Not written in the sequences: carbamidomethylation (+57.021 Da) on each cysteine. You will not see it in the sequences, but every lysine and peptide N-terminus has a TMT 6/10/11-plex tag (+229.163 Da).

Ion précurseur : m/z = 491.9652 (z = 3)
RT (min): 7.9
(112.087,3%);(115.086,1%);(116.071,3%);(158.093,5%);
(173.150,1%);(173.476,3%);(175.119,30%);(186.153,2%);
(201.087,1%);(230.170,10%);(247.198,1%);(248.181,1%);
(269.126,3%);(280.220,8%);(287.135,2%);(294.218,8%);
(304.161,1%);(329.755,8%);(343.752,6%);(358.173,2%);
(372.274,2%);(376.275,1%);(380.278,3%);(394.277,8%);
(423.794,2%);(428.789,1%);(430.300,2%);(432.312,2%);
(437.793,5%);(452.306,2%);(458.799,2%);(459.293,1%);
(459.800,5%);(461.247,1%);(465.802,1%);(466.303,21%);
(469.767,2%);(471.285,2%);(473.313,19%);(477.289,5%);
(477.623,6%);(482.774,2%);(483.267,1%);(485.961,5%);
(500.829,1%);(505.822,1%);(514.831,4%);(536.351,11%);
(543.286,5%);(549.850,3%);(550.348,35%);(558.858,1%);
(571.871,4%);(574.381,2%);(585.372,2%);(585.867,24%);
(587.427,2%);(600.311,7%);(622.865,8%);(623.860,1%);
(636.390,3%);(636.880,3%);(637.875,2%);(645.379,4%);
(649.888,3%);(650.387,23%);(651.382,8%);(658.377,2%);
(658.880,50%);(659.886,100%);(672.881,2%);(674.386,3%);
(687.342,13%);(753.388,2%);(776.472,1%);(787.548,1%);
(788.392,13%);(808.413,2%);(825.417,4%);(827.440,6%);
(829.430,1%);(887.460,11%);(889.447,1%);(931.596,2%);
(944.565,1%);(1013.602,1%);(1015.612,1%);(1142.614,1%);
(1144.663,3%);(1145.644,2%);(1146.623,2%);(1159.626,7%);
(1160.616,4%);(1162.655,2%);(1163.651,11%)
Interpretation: KVTSGPAAER (confident, 99%)
Mods: only the fixed ones
Elemental formula: C58[13C]8H114N16[15N]2O19
Precursor error: +1.4 ppm
Intensity explained: 41%
From protein: Intraflagellar transport protein 81 (IFT81, Q68RJ5)
Position in protein: 581-590
Observed mass: 1472.874 Da
Identified fragments:
550.348,b7++
175.119,y1
585.867,b8++
650.387,b9++
466.303,b5++
687.342,y7
788.392,y8
887.460,y9
230.170,tag ion
394.277,b3++
294.218,b1++
600.311,y6
343.752,b2++
437.793,b4++
485.961,parent-H2O+++
158.093,y1-NH3
543.286,y5
514.831,b6++
112.087,immonium R-NH3
587.427,b1
358.173,y3-NH3
287.135,y2-NH3
931.596,b5
428.789,b4-H2O++
304.161,y2
787.548,b3
505.822,b6-H2O++

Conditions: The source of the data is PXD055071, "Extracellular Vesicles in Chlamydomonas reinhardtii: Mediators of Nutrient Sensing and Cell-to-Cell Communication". The sample is from Chlamydomonas reinhardtii. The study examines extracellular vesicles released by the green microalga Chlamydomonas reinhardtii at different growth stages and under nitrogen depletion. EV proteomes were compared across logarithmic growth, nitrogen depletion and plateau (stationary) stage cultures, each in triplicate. Conditions of this sample: material: extracellular vesicles from culture medium. The proteins were cleaved with trypsin. Which instrument and fragmentation? Orbitrap Fusion and HCD.